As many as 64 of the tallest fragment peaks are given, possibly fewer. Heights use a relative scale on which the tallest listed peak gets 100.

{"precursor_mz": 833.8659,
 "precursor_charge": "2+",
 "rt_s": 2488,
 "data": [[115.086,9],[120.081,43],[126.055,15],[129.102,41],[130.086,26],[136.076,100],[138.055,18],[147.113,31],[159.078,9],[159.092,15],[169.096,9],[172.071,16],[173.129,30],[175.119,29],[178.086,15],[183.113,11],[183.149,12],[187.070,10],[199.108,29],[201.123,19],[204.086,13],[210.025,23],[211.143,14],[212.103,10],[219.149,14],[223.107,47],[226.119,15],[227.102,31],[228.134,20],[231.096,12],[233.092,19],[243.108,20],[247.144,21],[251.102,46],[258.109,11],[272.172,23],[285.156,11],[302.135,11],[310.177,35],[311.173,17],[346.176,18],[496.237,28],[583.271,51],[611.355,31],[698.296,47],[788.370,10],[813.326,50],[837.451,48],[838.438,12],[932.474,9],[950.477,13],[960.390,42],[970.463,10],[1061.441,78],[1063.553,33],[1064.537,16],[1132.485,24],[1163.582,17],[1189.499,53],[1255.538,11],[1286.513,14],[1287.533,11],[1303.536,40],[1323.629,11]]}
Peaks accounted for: 147.11 (y1 +K), 310.18 (y2 +Y), 496.24 (y4 +GE), 583.27 (y5 +S), 698.30 (y6 +D), 813.33 (y7 +D), 960.39 (y8 +F), 1061.44 (y9 +T), 1132.49 (y10 +A), 1189.50 (y11 +G), 1303.54 (y12 +N), 251.10 (b2 +YS), 129.10 (y1-H2O), 130.09 (y1-NH3), 1286.51 (y12-NH3), 233.09 (b2-H2O), 346.18 (b3-H2O), 223.11 (a2), 159.08 (int. GE-CO), 172.07 (int. NG), 173.13 (int. SI-CO), 183.11 (int. SI-H2O), 187.07 (int. GE), 201.12 (int. SI), 228.13 (int. IN), 243.11 (int. NGA), 285.16 (int. ING), 120.08 (Imm-F), 136.08 (Imm-Y)
Match: YSINGATFDDSGEYK - 99%
Modified residues: none; Theoretical neutral mass: 1665.7158 Da; Intensity explained: 62%; Stretches of unproven order: Y1-S2, G12-E13

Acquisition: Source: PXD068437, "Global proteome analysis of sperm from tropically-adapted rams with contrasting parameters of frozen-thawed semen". Sample origin: Ovis aries. Recorded for this sample: strain: hair sheep. The protease here was trypsin. The data come from Q Exactive Plus.